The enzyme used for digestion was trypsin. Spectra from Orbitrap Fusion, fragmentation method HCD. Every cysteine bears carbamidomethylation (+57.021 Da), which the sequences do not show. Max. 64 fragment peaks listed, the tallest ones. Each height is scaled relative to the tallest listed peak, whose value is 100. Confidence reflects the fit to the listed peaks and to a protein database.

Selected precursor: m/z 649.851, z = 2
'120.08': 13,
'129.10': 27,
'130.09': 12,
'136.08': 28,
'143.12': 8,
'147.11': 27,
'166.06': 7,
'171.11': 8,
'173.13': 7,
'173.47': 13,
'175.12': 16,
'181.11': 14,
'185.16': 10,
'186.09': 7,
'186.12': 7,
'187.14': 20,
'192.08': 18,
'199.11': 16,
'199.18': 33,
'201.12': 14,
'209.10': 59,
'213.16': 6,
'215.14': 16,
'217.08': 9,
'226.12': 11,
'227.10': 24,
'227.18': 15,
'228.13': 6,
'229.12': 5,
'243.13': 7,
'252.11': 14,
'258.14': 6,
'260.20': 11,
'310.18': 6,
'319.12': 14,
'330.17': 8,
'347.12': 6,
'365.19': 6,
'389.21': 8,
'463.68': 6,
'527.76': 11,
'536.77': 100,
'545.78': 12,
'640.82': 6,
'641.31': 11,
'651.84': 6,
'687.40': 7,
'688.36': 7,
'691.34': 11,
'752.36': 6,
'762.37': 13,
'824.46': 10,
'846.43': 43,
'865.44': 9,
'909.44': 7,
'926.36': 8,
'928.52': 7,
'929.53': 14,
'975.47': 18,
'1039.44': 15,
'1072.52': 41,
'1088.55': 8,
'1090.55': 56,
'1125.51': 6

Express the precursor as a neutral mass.
Evaluating 2 × (m/z − 1.00728) gives 1297.687 Da.

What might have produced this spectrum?
ILPEGTGEINQK (confidence 99%)

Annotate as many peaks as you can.
* 147.11 = y1
* 389.21 = y3
* 688.36 = y6
* 846.43 = y8
* 975.47 = y9
* 1072.52 = y10
* 536.77 = y10++
* 227.18 = b2
* 129.10 = y1-H2O
* 130.09 = y1-NH3
* 258.14 = y2-NH3
* 527.76 = y10-H2O++
* 199.18 = a2

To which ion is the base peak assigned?
m/z 536.77 is identified as y10++, representing the last 10 residues (PEGTGEINQK), charge 2+.